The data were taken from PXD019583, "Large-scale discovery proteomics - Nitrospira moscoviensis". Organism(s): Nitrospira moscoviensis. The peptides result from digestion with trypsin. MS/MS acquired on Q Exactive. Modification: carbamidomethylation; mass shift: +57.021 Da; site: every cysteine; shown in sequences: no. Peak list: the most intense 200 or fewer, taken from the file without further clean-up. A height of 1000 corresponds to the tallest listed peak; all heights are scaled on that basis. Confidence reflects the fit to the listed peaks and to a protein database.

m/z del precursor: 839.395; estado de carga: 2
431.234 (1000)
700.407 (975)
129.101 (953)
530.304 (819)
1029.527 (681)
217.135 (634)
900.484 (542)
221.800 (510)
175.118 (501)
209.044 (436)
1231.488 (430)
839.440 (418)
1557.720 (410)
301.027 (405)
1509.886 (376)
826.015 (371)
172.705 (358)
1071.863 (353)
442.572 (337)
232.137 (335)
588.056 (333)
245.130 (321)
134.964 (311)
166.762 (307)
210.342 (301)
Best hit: MIEQM[+15.9949]EAEGIVGAAGR 98%
Modified residues: oxidation on M5; Share of listed intensity explained: 47%; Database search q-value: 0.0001; Protein match: DNA translocase FtsK 2 (ftsK, A0A0K2G7I9)
Assigned peaks: 175.118 (y1); 232.137 (y2); 431.234 (y5); 530.304 (y6); 700.407 (y8); 900.484 (y10); 1029.527 (y11); 245.130 (b2); 217.135 (a2)